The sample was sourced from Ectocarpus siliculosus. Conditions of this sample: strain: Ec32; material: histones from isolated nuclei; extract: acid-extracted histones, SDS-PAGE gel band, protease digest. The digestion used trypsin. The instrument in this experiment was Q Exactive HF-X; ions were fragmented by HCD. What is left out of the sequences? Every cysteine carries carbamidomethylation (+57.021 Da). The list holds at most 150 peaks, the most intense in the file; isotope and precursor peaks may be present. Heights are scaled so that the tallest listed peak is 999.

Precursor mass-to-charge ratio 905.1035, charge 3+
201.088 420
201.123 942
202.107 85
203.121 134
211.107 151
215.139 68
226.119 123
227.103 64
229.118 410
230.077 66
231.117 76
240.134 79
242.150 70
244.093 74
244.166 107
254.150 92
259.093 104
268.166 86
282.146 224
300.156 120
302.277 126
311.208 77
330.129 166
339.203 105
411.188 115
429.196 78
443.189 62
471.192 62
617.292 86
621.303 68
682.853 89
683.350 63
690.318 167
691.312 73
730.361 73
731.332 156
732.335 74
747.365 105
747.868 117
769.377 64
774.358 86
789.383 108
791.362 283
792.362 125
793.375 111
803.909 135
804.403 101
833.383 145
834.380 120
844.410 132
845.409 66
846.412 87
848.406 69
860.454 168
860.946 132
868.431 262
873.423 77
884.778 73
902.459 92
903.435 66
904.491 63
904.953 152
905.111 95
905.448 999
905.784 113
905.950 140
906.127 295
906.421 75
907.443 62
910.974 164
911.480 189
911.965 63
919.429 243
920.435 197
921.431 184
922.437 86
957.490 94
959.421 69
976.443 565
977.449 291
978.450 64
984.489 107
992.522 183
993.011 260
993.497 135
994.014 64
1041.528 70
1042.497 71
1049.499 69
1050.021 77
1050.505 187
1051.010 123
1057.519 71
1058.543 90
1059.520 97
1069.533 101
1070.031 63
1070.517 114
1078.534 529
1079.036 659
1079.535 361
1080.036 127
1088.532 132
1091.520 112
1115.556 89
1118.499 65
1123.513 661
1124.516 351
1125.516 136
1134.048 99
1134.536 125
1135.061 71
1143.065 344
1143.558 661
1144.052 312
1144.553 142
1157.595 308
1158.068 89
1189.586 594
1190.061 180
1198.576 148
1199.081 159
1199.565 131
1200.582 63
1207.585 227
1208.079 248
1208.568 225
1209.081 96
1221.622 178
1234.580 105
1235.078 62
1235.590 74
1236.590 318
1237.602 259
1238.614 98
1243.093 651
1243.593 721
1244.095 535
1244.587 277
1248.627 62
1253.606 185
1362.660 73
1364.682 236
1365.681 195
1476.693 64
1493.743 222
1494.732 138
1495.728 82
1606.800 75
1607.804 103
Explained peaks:
690.318 y_6
791.362 y_7
919.429 y_8
976.443 y_9
1123.513 y_10
1236.590 y_11
1364.682 y_12
682.853 y_12^2
1493.743 y_13
747.365 y_13^2
1606.800 y_14
803.909 y_14^2
860.454 y_15^2
910.974 y_16^2
992.522 y_17^2
1050.021 y_18^2
1078.534 y_19^2
1143.065 y_20^2
1207.585 y_21^2
1243.093 y_22^2
229.118 b_2
300.156 b_3
429.196 b_4
959.421 y_9-17
1476.693 y_13-17
902.459 y_16-17^2
1041.528 y_18-17^2
1069.533 y_19-18^2
1134.048 y_20-18^2
1198.576 y_21-18^2
1234.580 y_22-17^2
211.107 b_2-18
282.146 b_3-18
411.188 b_4-18
730.361 b_13-18^2
201.123 a_2
201.088 int. AE
215.139 int. TL
259.093 int. EE
330.129 int. AEE
683.350 y_12^2 13C
747.868 y_13^2 13C
792.362 y_7 13C
804.403 y_14^2 13C
911.480 y_16^2 13C
920.435 y_8 13C
921.431 y_8 13C2
922.437 y_8 13C3
977.449 y_9 13C
978.450 y_9 13C2
1070.031 y_19-18^2 13C
1079.036 y_19^2 13C
1079.535 y_19^2 13C2
1080.036 y_19^2 13C3
1124.516 y_10 13C
1125.516 y_10 13C2
1143.558 y_20^2 13C
1144.052 y_20^2 13C2
1144.553 y_20^2 13C3
1199.081 y_21-18^2 13C
1208.079 y_21^2 13C
1235.078 y_22-17^2 13C
1235.590 y_22-17^2 13C2
1237.602 y_11 13C
1238.614 y_11 13C2
1243.593 y_22^2 13C
1244.095 y_22^2 13C2
1244.587 y_22^2 13C3
1365.681 y_12 13C
1607.804 y_14 13C
Top candidate: EVAEEGDYTLLEKIFGQTSNNAER, firm, 99%
PTMs: none
Molecular formula: C116H181N31O44
Monoisotopic mass: 2712.2879 Da
Error: +0.3 ppm
Intensity explained: 61%
Bonds covered: 17 of 23
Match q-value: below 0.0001
Protein match: RxLR effector protein (Esi_0022_0100, D8LIG5)
Organism: Ectocarpus siliculosus
Measured neutral mass: 2712.289 Da
Order taken from the database: E1-V2, S19-R24